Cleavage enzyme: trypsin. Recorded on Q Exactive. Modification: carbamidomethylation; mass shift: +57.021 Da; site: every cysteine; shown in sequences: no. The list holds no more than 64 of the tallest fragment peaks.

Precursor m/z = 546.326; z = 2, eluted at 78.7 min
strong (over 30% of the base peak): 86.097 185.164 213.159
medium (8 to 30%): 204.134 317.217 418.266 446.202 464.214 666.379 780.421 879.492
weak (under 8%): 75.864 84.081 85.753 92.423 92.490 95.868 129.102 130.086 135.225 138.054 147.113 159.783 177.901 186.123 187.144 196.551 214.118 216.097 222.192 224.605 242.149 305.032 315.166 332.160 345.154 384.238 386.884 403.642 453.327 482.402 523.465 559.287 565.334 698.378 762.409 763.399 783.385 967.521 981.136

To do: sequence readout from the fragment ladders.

Since the precursor at m/z 546.326 has charge 2+, its neutral mass is 1090.637 Da.

We read the y series from the C-terminus, starting from water plus a proton (19.018):
y1 147.113: +128.095 = K
y2 204.134: +57.021 = G
y3 317.217: +113.083 = L/I
y4 418.266: +101.049 = T
y5 565.334: +147.068 = F
y6 666.379: +101.045 = T
y7 780.421: +114.042 = N
y8 879.492: +99.071 = V
Final y -> MH+: 212.15 = perhaps L/I + V (order unknown)

From these steps alone: <212.15>VNTFTLGK. Mass does not tell L from I, so L stands for either.

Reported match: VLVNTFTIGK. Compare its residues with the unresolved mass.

212.15 = VL (calculated 212.152)
Its calculated mass is 1090.639 Da, and the precursor gives 1090.637.

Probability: 99%
Assignments:
ion	m/z
imm. K-NH3	84.081
imm. L/I	86.097
y1-H2O	129.102
y1-NH3	130.086
y1	147.113
a2	185.164
y2-H2O	186.123
y2	204.134
b2	213.159
VN internal	214.118
NT internal	216.097
VNT internal	315.166
y3	317.217
y4	418.266
NTFT internal	464.214
y5	565.334
y6	666.379
y7-H2O	762.409
y7-NH3	763.399
y7	780.421
y8	879.492